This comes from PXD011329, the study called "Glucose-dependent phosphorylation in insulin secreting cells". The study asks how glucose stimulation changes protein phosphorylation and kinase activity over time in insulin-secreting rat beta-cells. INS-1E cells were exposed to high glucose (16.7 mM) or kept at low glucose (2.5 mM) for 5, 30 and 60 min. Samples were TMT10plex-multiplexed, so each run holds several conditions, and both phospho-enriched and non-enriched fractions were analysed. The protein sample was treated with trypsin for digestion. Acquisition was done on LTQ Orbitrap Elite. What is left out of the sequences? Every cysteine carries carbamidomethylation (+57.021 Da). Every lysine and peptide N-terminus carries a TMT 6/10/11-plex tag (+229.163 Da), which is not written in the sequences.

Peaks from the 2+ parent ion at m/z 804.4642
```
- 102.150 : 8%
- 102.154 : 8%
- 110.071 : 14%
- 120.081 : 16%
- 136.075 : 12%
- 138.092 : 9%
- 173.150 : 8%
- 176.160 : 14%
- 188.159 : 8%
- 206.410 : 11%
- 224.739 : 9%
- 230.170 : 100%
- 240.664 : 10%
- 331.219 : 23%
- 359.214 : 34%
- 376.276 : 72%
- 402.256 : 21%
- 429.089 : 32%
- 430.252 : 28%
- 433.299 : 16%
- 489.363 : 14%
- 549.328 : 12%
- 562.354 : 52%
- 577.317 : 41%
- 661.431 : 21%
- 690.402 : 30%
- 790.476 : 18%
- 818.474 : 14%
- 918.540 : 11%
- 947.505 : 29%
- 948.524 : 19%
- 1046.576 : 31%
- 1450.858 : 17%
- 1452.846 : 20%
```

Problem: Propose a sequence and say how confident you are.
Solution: EAFLQEVWK
Estimated confidence: 0.99

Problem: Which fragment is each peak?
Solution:
m/z 120.081: immonium F
m/z 230.170: tag ion
m/z 331.219: a1
m/z 359.214: b1
m/z 376.276: y1
m/z 402.256: a2
m/z 430.252: b2
m/z 549.328: a3
m/z 562.354: y2
m/z 577.317: b3
m/z 661.431: y3
m/z 690.402: b4
m/z 790.476: y4
m/z 818.474: b5
m/z 918.540: y5
m/z 947.505: b6
m/z 1046.576: b7